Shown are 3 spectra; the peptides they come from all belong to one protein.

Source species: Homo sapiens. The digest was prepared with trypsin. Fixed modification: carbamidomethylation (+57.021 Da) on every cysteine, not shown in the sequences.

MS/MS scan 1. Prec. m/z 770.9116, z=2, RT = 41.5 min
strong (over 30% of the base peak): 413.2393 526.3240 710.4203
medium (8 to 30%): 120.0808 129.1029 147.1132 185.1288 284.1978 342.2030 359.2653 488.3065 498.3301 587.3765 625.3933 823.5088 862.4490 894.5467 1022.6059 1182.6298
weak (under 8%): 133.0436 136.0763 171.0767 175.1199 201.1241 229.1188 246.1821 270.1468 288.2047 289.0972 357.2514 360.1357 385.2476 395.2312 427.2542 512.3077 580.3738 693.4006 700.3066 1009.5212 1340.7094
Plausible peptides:
1. VTSACQALPPVELR (0.99)
Matched peaks: 175.1199: y1 | 288.2047: y2 | 710.4203: y6 | 823.5088: y7 | 894.5467: y8 | 1022.6059: y9 | 1182.6298: y10 | 1340.7094: y12 | 201.1241: b2 | 693.4006: y6-NH3 | 270.1468: b3-H2O | 700.3066: b7-H2O | 185.1288: AL internal | 229.1188: VE internal | 289.0972: CQ internal | 342.2030: VEL internal | 360.1357: ACQ internal | 133.0436: imm(C(cam))

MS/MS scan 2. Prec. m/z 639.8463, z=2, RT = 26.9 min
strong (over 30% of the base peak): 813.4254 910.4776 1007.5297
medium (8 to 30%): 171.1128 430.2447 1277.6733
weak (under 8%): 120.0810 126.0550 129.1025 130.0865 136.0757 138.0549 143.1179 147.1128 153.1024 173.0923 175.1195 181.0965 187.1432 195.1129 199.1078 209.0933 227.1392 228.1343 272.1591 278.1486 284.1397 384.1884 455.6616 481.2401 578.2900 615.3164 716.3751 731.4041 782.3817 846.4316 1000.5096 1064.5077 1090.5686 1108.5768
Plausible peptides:
1. VATPPPSAQPWK (0.99)
Matched peaks: 147.1128: y1 | 430.2447: y3 | 716.3751: y6 | 813.4254: y7 | 910.4776: y8 | 1007.5297: y9 | 1108.5768: y10 | 171.1128: b2 | 272.1591: b3 | 129.1025: y1-H2O | 130.0865: y1-NH3 | 1090.5686: y10-H2O | 153.1024: b2-H2O | 143.1179: a2 | 173.0923: AT internal | 181.0965: TP-H2O internal | 195.1129: PP internal | 199.1078: TP internal | 284.1397: PW internal | 384.1884: PSAQ internal | 481.2401: PPSAQ internal | 578.2900: PPPSAQ internal

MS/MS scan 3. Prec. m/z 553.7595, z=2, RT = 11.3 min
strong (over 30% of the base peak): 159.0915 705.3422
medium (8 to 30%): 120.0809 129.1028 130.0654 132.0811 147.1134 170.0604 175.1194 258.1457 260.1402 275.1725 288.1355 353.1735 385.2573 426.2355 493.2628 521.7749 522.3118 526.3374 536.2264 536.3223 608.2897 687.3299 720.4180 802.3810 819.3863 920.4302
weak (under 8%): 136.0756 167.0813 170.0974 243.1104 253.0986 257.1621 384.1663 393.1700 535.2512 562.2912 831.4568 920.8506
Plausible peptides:
1. WTNPDGTTSK (0.99)
Matched peaks: 147.1134: y1 | 493.2628: y5 | 608.2897: y6 | 705.3422: y7 | 353.1735: y7(2+) | 819.3863: y8 | 920.4302: y9 | 288.1355: b2 | 129.1028: y1-H2O | 687.3299: y7-H2O | 384.1663: b3-H2O | 260.1402: a2 | 159.0915: imm(W)

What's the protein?
Tensin-2 (TNS2, Q63HR2).

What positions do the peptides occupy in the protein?
VTSACQALPPVELR (75-88), VATPPPSAQPWK (1180-1191), WTNPDGTTSK (1355-1364).

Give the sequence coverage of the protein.
Residue count: 36 covered of 1409 total (3%).